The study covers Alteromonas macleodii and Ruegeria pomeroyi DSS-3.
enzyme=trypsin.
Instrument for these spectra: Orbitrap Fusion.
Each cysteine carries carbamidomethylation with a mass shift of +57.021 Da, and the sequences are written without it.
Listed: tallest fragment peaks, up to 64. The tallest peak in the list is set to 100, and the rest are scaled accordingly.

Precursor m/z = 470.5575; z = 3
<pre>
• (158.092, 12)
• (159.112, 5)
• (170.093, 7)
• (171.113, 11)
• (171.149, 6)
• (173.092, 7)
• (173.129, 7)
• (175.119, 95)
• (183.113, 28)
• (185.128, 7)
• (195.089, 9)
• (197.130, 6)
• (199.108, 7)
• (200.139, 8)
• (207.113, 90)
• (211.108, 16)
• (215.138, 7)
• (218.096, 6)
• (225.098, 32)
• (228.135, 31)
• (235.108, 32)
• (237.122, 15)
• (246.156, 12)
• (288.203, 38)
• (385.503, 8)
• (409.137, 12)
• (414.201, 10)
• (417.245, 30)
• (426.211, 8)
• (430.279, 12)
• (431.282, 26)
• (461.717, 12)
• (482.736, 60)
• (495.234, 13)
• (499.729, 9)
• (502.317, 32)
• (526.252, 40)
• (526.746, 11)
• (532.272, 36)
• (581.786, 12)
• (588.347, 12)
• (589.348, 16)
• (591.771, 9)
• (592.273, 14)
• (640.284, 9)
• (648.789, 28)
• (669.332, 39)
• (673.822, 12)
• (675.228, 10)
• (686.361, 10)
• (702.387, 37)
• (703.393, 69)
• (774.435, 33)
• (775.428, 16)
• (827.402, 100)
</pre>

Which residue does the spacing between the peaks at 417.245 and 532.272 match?
The gap equals 115.027 and corresponds to aspartate (D), which has a residue mass of 115.027.

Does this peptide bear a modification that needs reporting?
No modification to report.

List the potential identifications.
LNMSHGTHDEIR
Estimated confidence: near certain
Close rivals: -

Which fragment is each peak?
[(175.119, "y1"), (288.203, "y2"), (417.245, "y3"), (532.272, "y4"), (669.332, "y5"), (827.402, "y7"), (414.201, "y7^2+"), (482.736, "y8^2+"), (526.252, "y9^2+"), (591.771, "y10^2+"), (648.789, "y11^2+"), (228.135, "b2"), (640.284, "b6"), (158.092, "y1-NH3"), (211.108, "b2-NH3"), (200.139, "a2"), (195.089, "internal HG"), (225.098, "internal SH")]